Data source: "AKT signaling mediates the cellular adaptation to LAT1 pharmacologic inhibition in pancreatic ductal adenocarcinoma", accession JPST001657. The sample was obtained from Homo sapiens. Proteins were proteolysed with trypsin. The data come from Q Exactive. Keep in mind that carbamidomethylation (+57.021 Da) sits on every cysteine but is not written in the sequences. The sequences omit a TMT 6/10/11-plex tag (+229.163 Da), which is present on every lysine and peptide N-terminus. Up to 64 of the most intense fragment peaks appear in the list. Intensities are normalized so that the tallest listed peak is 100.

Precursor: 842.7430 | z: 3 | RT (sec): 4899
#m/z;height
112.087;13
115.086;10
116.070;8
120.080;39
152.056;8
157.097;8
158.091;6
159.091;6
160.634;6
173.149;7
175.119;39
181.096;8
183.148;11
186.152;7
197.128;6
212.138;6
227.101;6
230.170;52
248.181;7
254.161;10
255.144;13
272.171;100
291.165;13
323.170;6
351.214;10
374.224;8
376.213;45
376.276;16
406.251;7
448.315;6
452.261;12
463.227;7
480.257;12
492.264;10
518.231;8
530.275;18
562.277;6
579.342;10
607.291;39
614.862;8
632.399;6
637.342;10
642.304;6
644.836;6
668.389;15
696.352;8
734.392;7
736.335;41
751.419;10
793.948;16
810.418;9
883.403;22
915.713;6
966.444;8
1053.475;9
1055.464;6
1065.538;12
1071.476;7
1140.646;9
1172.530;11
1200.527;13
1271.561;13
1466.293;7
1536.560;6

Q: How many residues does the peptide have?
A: 19 residues.

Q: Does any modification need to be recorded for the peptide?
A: The answer is yes: phosphorylation on T13.

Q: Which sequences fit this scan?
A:
  FDDEFTSEAPILT[+79.9663]PPREPR, probability 99%

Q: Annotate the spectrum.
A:
mz,ion
112.087,immonium R-NH3
120.080,immonium F
158.091,y1-NH3
175.119,y1
227.101,internal EP
230.170,tag ion
254.161,y2-H2O
255.144,y2-NH3
272.171,y2
351.214,internal PPR
376.213,y6++
480.257,internal PPRE
492.264,b2
579.342,y10-H3PO4++
607.291,b3
614.862,y11-H3PO4++
637.342,y5-NH3
734.392,y6-NH3
736.335,b4
751.419,y6
883.403,b5
966.444,b6-H2O
1053.475,b7-H2O
1071.476,b7
1172.530,a8
1200.527,b8
1271.561,b9

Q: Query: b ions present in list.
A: b2, b3, b4, b5, b7, b8 and b9.

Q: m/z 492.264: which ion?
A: The peak at m/z 492.264 is the ion b2, which here means the first 2 residues (FD), charge 1+.

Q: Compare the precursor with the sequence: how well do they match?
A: Error +1.2 ppm vs. calculated m/z 842.7420.